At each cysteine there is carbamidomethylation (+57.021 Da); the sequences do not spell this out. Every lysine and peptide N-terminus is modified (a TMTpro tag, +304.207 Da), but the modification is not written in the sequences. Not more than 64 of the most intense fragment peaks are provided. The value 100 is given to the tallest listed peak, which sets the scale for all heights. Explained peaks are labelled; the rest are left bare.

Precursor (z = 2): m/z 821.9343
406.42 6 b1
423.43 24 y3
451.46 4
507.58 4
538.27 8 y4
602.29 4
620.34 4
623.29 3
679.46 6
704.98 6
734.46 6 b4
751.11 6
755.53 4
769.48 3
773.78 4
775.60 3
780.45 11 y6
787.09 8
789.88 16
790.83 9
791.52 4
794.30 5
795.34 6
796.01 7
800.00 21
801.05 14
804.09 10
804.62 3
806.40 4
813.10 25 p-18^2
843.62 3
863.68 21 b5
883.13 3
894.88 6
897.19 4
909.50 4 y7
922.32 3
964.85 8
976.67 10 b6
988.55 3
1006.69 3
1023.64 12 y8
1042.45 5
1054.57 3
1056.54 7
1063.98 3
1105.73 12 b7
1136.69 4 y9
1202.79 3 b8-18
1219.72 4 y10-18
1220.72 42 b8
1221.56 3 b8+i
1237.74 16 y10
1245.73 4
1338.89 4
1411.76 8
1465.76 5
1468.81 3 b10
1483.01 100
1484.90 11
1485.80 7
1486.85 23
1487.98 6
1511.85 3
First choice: TTINEIEDTFR (0.99)
Molecular formula: C65[13C]7H116N16[15N]2O25 | Precursor error: +0.4 ppm | Protein: V-type proton ATPase subunit F (Atp6v1f, Q9D1K2) | Location: 43-53 | Order not shown by the fragments: T9-F10

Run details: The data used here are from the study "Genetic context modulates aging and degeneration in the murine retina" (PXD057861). Material from Mus musculus was analysed. The sample was digested using trypsin. The peptide ions were fragmented by CID; the mass spectrometer was Orbitrap Eclipse. MS2 resolution: low (0.5 m/z tolerance).